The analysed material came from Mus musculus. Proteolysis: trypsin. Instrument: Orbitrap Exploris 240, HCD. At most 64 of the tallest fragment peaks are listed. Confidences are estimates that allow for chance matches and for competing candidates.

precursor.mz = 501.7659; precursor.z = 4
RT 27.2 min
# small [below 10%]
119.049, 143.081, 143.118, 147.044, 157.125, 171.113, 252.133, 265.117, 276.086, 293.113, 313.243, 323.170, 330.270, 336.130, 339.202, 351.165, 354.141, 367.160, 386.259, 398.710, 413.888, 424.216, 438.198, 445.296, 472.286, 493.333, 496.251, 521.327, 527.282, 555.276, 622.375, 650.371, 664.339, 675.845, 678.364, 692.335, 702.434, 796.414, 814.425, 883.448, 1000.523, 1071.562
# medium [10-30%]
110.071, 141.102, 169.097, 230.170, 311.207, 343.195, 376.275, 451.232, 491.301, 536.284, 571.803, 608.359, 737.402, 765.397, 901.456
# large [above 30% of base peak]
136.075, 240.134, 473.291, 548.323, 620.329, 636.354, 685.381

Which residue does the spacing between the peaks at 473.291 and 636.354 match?
The gap comes to 163.063. The residue that fits is tyrosine (Y), residue mass 163.063.

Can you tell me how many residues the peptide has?
14 residues in total.

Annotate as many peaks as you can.
376.275 -> y(1) | 491.301 -> y(2) | 548.323 -> y(3) | 685.381 -> y(4) | 343.195 -> y(4)^2+ | 814.425 -> y(5) | 901.456 -> y(6) | 451.232 -> y(6)^2+ | 1000.523 -> y(7) | 1071.562 -> y(8) | 536.284 -> y(8)^2+ | 571.803 -> y(9)^2+ | 620.329 -> y(10)^2+ | 413.888 -> y(10)^3+ | 473.291 -> b(2) | 636.354 -> b(3) | 765.397 -> b(4) | 796.414 -> y(5)-H2O | 398.710 -> y(5)-H2O^2+ | 883.448 -> y(6)-H2O | 527.282 -> y(8)-H2O^2+ | 675.845 -> y(11)-H2O^2+ | 445.296 -> a(2) | 608.359 -> a(3) | 737.402 -> a(4) | 141.102 -> int(PA-CO) | 143.081 -> int(AA) | 143.118 -> int(AV-CO) | 169.097 -> int(PA) | 171.113 -> int(AV) | 240.134 -> int(PAA) | 265.117 -> int(YE-CO) | 293.113 -> int(YE) | 336.130 -> int(SEH-H2O) | 339.202 -> int(PAAV) | 354.141 -> int(SEH) | 493.333 -> int(K(+229.16)Y-CO) | 521.327 -> int(K(+229.16)Y) | 555.276 -> int(PAAVSE) | 650.371 -> int(K(+229.16)YE) | 110.071 -> Imm-H | 136.075 -> Imm-Y | 230.170 -> cleaved tag

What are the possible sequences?
  DK(+229.16)YEPAAVSEHGDK(+229.16), confident

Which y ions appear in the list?
y1, y2, y3, y4, y5, y6, y7, y8, y9 and y10.

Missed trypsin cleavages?
1 in total, after K2.

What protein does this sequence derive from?
Sodium/potassium-transporting ATPase subunit alpha-1 (Atp1a1, Q8VDN2), residues 8 to 21.

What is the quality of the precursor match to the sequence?
The theoretical m/z is 501.7664, which gives an error of -1.0 ppm.